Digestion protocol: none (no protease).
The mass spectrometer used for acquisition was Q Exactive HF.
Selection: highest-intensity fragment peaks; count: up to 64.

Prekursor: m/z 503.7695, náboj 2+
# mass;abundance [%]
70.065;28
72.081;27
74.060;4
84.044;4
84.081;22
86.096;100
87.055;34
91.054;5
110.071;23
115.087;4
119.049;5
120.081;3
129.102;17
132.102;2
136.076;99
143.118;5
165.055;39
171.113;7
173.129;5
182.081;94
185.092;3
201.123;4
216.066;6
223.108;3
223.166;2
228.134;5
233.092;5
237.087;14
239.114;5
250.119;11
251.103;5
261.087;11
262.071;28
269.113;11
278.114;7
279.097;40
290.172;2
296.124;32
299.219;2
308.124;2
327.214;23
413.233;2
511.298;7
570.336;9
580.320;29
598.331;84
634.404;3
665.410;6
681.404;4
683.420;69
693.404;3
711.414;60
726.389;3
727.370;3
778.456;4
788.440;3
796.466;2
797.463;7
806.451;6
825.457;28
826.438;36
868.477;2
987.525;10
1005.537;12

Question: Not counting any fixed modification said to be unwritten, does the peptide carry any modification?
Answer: Nope.

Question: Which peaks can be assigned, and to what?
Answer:
182.08  y1
296.12  y2
171.11  b2
327.21  b3
511.30  b5
598.33  b6
711.41  b7
825.46  b8
413.23  b8^2
278.11  y2-H2O
279.10  y2-NH3
580.32  b6-H2O
693.40  b7-H2O
143.12  a2
299.22  a3
570.34  a6
683.42  a7
797.46  a8
173.13  int. SI-CO
185.09  int. PS
201.12  int. SI
228.13  int. IN
70.07  imm P
72.08  imm V
86.10  imm L/I
87.06  imm N
136.08  imm Y

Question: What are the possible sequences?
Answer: VARPSSINY, very high

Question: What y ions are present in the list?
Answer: y1 and y2.

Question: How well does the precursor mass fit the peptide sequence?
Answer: By calculation the m/z is 503.7694, which means an error of +0.1 ppm.

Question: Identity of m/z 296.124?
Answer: The peak at m/z 296.124 is the ion y2, which here means the last 2 residues (NY), charge 1+.

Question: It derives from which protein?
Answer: Syntenin-1 (SDCBP, O00560, Homo sapiens), residues 83 to 91.